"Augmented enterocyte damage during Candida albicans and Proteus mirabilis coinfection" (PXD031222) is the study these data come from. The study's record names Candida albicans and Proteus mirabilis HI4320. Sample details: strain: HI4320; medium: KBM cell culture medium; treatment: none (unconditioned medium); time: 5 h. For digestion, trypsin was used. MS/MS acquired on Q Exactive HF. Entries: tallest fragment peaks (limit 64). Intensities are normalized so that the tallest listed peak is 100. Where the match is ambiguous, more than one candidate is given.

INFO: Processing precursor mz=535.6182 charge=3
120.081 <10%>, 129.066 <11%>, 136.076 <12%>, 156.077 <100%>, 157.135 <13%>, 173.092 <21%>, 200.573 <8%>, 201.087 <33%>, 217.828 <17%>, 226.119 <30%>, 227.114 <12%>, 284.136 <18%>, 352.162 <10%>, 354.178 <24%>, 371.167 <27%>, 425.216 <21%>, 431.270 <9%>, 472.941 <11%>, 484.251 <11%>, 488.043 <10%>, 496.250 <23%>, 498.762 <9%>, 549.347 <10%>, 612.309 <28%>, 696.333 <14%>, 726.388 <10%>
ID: AEAPQQAAILGAISGAH
Estimated probability: 0.99
Modified residues: none | Monoisotopic mass: 1603.8318 Da | Precursor mass error: +0.6 ppm | Bonds covered: 8 of 16 | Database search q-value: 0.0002 | Precursor neutral mass: 1603.833 Da | Residues whose order the peaks leave open: A1-E2, A3-A7, A8-L10, G11-A12
Peaks accounted for: 156.077 -> y1; 227.114 -> y2; 284.136 -> y3; 371.167 -> y4; 484.251 -> y5; 612.309 -> y7; 201.087 -> b2; 696.333 -> b7; 173.092 -> a2; 129.066 -> GA internal; 226.119 -> PQ internal; 354.178 -> PQQ internal; 425.216 -> APQQ internal; 496.250 -> PQQAA internal